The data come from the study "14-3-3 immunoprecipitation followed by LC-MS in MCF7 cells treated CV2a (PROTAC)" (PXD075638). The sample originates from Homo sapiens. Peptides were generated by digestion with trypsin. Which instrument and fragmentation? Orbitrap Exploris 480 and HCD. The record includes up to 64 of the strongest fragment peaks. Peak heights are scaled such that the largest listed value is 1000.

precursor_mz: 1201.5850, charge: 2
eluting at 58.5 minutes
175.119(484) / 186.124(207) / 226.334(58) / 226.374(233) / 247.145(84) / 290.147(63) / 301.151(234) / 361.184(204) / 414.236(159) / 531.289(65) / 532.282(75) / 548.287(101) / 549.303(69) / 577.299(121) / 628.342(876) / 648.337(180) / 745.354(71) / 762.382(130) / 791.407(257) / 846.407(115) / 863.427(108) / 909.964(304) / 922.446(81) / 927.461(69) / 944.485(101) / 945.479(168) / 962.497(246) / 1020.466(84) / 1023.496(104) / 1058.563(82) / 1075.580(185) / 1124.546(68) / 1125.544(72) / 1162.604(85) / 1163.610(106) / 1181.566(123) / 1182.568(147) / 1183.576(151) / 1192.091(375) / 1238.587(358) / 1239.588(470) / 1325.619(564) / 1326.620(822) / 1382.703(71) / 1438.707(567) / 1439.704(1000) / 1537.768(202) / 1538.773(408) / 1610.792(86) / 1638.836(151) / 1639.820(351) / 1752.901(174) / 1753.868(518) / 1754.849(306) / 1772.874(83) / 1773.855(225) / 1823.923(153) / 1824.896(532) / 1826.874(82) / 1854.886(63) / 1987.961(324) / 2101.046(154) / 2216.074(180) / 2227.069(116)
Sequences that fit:
  K[Carbamidomethyl]DLYANTVLSGGSTM[Oxidation]YPGIADR 85%
Mods: carbamidomethylation on K1 and oxidation on M15
Error: -1.2 ppm
Intensity explained: 29%
Observed mass: 2401.155 Da
Stretches of unproven order: K1-D2, G11-M15, G18-I19
Annotation:
- y_1, 175.119
- y_2, 290.147
- b_2, 301.151
- y_3, 361.184
- b_3, 414.236
- y_5, 531.289
- a_4, 549.303
- b_4, 577.299
- y_6, 628.342
- b_5, 648.337
- b_6-NH3, 745.354
- b_6, 762.382
- y_7, 791.407
- b_7-NH3, 846.407
- b_7, 863.427
- b_8-H2O, 944.485
- b_8, 962.497
- b_9-NH3, 1058.563
- b_9, 1075.580
- b_10, 1162.604
- b_10 isotope, 1163.610
- y_17, 1754.849